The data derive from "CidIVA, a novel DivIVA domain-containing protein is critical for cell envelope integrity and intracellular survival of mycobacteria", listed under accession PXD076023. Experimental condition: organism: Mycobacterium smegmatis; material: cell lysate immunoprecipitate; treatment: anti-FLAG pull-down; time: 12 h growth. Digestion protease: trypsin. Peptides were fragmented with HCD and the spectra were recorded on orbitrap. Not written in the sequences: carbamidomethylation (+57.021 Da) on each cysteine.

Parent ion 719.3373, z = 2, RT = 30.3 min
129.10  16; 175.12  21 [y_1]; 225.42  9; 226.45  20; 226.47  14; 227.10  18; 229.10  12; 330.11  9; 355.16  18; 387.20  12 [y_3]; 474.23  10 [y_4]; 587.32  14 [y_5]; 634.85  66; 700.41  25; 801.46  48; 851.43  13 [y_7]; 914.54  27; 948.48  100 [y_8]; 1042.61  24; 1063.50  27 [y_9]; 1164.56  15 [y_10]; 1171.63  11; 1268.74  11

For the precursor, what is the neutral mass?
1436.660 Da [(m/z − 1.00728) × 2].

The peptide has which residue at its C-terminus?
R, that is, arginine.

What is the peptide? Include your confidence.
{"AAMTDPYTLSPDR": "firm"}